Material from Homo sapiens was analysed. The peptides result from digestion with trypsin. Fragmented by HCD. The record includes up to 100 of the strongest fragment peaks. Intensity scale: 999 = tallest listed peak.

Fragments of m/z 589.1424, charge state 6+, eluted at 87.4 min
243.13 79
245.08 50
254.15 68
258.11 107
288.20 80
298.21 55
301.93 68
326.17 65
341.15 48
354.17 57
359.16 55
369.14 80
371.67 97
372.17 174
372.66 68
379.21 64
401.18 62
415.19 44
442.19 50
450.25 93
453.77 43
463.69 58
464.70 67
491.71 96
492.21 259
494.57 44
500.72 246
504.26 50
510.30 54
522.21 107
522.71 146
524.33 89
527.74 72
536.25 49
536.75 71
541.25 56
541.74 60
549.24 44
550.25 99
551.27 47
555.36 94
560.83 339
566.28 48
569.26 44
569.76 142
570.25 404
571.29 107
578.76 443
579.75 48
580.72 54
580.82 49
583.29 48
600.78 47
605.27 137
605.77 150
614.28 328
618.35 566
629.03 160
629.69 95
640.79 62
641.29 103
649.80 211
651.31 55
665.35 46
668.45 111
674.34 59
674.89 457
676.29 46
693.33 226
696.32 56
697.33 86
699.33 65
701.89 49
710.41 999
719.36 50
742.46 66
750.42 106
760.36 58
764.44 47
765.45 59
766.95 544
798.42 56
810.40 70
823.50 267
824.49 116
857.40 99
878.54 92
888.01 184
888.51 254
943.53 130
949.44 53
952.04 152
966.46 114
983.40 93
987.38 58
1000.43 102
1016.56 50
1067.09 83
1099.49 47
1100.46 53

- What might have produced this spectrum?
  QAPHHAADDGVGAAVTEQELLALDTIRPEHVLR, 0.99

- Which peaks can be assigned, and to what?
  y2 288.20
y4 524.33
y6 750.42
y7^2+ 453.77
y8^2+ 510.30
y9^2+ 560.83
y10^2+ 618.35
y11^2+ 674.89
y12^2+ 710.41
y13^2+ 766.95
y14^2+ 823.50
y15^2+ 888.01
y16^2+ 952.04
y17^2+ 1016.56
y18^2+ 1067.09
b10 1000.43
b10^2+ 500.72
b11 1099.49
b11^2+ 550.25
b12^2+ 578.76
b13^2+ 614.28
b14^2+ 649.80
b15^2+ 699.33
y7-H2O 888.51
y12-NH3^2+ 701.89
y16-NH3^2+ 943.53
b7-NH3 696.32
b9-NH3^2+ 463.69
b10-NH3 983.40
b10-H2O^2+ 491.71
b10-NH3^2+ 492.21
b11-H2O^2+ 541.25
b11-NH3^2+ 541.74
b12-H2O^2+ 569.76
b12-NH3^2+ 570.25
b13-H2O^2+ 605.27
b13-NH3^2+ 605.77
b14-H2O^2+ 640.79
b14-NH3^2+ 641.29
int(EL) 243.13
int(EQ) 258.11
int(LLA) 298.21
int(TEQ-H2O) 341.15
int(TEQ) 359.16

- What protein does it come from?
  Protein unc-119 homolog B (UNC119B, A6NIH7), residues 43 to 75.

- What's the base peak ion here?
  mz=710.41; ion=y12^2+; description=the last 12 residues (ALDTIRPEHVLR), charge 2+

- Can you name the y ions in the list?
  y2, y4, y6, y7, y8, y9, y10, y11, y12, y13, y14, y15, y16, y17 and y18.

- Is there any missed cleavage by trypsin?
  No.